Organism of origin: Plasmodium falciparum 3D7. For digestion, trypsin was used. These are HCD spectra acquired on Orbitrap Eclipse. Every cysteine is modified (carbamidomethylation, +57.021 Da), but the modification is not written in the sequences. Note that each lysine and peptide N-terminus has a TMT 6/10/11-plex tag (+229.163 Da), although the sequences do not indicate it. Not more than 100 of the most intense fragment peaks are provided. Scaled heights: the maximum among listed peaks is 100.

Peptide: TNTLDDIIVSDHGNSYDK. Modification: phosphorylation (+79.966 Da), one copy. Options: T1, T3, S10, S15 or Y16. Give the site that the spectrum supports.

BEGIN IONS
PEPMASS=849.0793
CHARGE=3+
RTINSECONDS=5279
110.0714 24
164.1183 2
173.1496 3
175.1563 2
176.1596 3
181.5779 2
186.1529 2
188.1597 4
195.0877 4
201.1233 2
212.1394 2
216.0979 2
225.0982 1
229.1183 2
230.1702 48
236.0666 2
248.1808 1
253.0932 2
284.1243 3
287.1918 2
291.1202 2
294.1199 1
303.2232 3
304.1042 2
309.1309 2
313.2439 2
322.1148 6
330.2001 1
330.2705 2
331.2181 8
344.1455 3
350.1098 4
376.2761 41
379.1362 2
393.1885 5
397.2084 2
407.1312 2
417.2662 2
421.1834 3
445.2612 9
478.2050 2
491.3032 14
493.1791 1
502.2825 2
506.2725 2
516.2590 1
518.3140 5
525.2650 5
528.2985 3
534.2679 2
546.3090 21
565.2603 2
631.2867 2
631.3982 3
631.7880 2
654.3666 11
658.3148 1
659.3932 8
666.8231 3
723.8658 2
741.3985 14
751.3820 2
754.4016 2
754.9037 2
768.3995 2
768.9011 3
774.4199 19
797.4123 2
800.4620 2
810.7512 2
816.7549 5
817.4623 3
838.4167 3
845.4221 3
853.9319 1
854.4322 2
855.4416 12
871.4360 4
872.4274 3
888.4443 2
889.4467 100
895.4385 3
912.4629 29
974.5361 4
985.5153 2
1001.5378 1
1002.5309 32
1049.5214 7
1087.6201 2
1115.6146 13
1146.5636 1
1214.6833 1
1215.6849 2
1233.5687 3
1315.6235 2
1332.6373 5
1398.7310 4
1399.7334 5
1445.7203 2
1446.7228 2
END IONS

So it is S10: TNTLDDIIVS(ph)DHGNSYDK. Checked against y(4) at 741.3985, y(5) at 855.4416 and y(6) at 912.4629: S10 fits, no fit for S15. y(4) at 741.3985, y(5) at 855.4416 and y(6) at 912.4629 will fit S10 but will not fit Y16. b(3) at 546.3090, b(6) at 889.4467 and b(7) at 1002.5309 can be matched with the modification on S10, but not with it on T3.

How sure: 99%
Peak identities: b(6) = 889.4467; intact tag = 230.1702; y(1) = 376.2761; b(7) = 1002.5309; y(6) = 912.4629; imm(H) = 110.0714; b(3) = 546.3090; b(5) = 774.4199; y(2) = 491.3032; y(4) = 741.3985; b(8) = 1115.6146; y(5) = 855.4416; y(3) = 654.3666; b(2) = 445.2612; b(4) = 659.3932; b(1) = 331.2181; y(7) = 1049.5214; y(7)^2+ = 525.2650; b(11)-H3PO4 M+1 = 1399.7334; y(10)-H3PO4 = 1332.6373; a(3) = 518.3140; b(6)-H2O = 871.4360; b(11)-H3PO4 = 1398.7310; HG internal = 195.0877; a(7) = 974.5361; b(6)-NH3 = 872.4274; y(10)-H3PO4^2+ = 666.8231; b(3)-H2O = 528.2985; y(6)-NH3 = 895.4385; LDD internal = 344.1455; a(1) = 303.2232; b(12)-H3PO4^2+ M+1 = 768.9011; y(9)-H3PO4 = 1233.5687; y(5)-NH3 = 838.4167; a(4) = 631.3982; DH internal = 253.0932; b(14)-H3PO4^2+ M+1 = 854.4322; NT internal = 216.0979; y(11)-H3PO4 M+1 = 1446.7228; a(8) = 1087.6201; a(2) = 417.2662; b(12)-H3PO4^2+ = 768.3995; LD internal = 229.1183; LD-CO internal = 201.1233; y(11)-H3PO4 = 1445.7203; HGN internal = 309.1309; b(14)-H3PO4^2+ = 853.9319; y(7)-H2O^2+ = 516.2590; b(9) = 1214.6833; DH-CO internal = 225.0982